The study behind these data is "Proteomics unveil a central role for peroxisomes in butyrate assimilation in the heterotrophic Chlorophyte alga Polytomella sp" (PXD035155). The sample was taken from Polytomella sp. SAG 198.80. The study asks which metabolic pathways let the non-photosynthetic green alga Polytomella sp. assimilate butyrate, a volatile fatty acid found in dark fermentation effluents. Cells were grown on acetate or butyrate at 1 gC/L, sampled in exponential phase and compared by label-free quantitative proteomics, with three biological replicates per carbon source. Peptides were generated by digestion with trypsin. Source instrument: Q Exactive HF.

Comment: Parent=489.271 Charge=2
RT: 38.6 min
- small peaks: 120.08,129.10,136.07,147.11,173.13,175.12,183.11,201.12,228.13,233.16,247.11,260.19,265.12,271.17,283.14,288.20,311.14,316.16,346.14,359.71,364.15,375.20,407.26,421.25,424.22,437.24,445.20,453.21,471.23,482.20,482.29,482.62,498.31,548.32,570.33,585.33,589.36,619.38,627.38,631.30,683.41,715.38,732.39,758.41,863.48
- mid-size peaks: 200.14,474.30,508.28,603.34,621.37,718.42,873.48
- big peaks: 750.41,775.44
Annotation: 175.12 [y1 +R], 288.20 [y2 +L], 474.30 [y4 +SV], 603.34 [y5 +E], 750.41 [y6 +F], 228.13 [b2 +NL], 375.20 [b3 +F], 271.17 [y2-NH3], 585.33 [y5-H2O], 200.14 [a2], 346.14 [FES-H2O internal], 364.15 [FES internal], 120.08 [imm(F)]
Assignment: NLFESVLR
Est. probability: 99%
Intensity explained: 45%
Bonds covered: 5 of 7
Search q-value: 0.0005
Protein match: Suppressor of forked domain-containing protein (PPAR00522_LOCUS9007, A0A7S0UYL4)
Order not shown by the fragments: N1-L2, S5-V6
Probable co-eluting peptide: SLGPLSFVR/2 at m/z 488.28, with 201.12 [b2], 421.25 [y3], 508.28 [y4], 621.37 [y5], 718.42 [y6], 775.44 [y7]